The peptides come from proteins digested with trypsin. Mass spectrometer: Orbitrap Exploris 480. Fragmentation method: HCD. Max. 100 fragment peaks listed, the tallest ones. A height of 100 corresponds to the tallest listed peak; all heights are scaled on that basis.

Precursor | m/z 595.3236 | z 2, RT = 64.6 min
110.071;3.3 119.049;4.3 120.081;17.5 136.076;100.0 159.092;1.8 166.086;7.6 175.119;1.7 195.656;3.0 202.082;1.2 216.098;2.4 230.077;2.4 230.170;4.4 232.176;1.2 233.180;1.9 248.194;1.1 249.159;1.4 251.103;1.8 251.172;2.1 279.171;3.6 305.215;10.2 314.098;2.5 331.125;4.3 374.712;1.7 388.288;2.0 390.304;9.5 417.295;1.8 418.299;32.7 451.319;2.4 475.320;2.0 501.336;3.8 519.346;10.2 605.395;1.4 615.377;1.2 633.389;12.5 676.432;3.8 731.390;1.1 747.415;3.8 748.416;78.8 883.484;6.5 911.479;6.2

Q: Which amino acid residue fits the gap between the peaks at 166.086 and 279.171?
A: The residue matching the gap of 113.085 is leucine or isoleucine (L/I), residue mass 113.084.

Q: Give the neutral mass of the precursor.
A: That works out to 1188.633 Da: (m/z − 1.00728) × 2.

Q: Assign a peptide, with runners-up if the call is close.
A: (+304.21)-ITNDYIF (0.99)

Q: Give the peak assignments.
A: 166.086 y1, 279.171 y2, 418.299 b1, 519.346 b2, 633.389 b3, 748.416 b4, 911.479 b5, 501.336 b2-H2O, 615.377 b3-H2O, 731.390 b4-NH3, 390.304 a1, 605.395 a3, 883.484 a5, 202.082 internal ND-CO, 216.098 internal TN, 230.077 internal ND, 331.125 internal TND, 120.081 imm F, 136.076 imm Y, 305.215 whole tag

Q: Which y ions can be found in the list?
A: y1 and y2.

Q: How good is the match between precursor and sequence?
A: That is an error of -2.1 ppm, since the calculated m/z is 595.3248.